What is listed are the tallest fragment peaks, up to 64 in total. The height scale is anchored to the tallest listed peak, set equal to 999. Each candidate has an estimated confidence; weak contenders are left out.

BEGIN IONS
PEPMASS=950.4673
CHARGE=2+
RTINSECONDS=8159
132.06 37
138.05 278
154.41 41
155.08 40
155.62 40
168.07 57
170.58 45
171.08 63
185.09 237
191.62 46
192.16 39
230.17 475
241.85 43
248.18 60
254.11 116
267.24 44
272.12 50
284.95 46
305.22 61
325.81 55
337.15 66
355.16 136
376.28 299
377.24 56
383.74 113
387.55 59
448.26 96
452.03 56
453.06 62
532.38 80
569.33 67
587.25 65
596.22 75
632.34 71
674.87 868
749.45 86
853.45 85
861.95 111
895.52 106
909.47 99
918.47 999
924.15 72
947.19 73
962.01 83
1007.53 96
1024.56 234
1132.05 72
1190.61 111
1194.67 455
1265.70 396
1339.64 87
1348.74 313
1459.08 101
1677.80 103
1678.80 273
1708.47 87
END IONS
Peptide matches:
- [Acetyl]-AASTDM[Oxidation]AGLEESFRK[TMT6plex] | 99%
Modified residues: acetylation on the N-terminus, oxidation on M6 and a TMT 6/10/11-plex tag on K15; Calculated mass: 1898.9247 Da; Share of listed intensity explained: 51%; Protein's organism: Homo sapiens; Observed mass: 1898.920 Da; Order taken from the database: A1-A2, T4-M6, E11-F13
Peak labels:
  376.28 y1
  532.38 y2
  895.52 y5
  1024.56 y6
  569.33 y7^2+
  1194.67 y8
  1265.70 y9
  185.09 b2
  272.12 b3
  749.45 y4-NH3
  1007.53 y6-NH3
  1348.74 y10-CH4SO
  254.11 b3-H2O
  355.16 b4-H2O
  918.47 precursor-CH4SO^2+
  230.17 tag ion

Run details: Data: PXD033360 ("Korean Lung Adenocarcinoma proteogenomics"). The origin of the sample is Homo sapiens. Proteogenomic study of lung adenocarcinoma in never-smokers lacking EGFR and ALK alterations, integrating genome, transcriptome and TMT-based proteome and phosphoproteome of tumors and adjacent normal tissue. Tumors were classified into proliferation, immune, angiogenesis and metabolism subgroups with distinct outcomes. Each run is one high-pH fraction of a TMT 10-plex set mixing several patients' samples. The sample: material: lung tissue; clinical group: never-smoker lung adenocarcinoma without EGFR or ALK alteration; extract: tryptic peptides, high-pH reversed-phase fraction, global proteome; fraction: 18. Proteins were subjected to digestion with trypsin. Mass spectrometer Q Exactive, fragmentation HCD.